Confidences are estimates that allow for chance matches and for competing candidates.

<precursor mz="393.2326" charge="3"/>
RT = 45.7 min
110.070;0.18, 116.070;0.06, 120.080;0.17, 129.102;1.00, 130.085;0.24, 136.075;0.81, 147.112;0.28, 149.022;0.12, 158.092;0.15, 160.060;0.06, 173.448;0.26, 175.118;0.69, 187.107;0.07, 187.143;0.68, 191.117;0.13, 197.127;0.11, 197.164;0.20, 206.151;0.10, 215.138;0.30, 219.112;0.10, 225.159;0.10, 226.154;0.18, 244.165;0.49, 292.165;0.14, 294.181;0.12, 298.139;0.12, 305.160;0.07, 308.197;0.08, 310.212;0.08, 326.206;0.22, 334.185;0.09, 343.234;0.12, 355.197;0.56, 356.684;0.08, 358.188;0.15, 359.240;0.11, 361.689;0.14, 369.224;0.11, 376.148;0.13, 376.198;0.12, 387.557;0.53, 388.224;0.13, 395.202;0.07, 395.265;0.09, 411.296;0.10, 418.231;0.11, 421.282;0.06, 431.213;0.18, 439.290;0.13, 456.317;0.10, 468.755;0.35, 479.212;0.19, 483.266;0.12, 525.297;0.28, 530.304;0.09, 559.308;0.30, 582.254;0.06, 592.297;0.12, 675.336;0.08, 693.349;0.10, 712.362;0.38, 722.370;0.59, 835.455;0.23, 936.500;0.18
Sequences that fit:
#1 KITIYK(+58.01)EPK (75%)
Neutral mass: 1176.676 Da
Peak labels: y1-H2O (129.102), imm. Y (136.075), int(IT-CO) (187.143), y5 (722.370), y3-H2O (355.197), precursor-NH3+++ (387.557), y2 (244.165), y7++ (468.755), int(IT) (215.138), y4 (559.308), y1 (147.112), y8++ (525.297), y1-NH3 (130.085), y6 (835.455), b3-NH3 (326.206), int(YK(+58.01)E) (479.212), y2-H2O (226.154), y7 (936.500), y5++ (361.689), b4-NH3 (439.290), b3 (343.234), int(IYK(+58.01)E) (592.297), int(IT-H2O) (197.127), y6++ (418.231), b4 (456.317), b2-NH3 (225.159), y3++ (187.107)

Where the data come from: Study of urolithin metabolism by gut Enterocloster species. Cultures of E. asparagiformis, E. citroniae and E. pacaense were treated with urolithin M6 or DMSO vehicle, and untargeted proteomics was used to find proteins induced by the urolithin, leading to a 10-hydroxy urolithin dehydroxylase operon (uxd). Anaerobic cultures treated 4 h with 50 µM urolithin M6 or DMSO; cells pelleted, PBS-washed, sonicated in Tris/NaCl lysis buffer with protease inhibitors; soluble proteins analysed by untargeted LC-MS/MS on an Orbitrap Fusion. Proteolysis was carried out with trypsin. MS used: Orbitrap Fusion.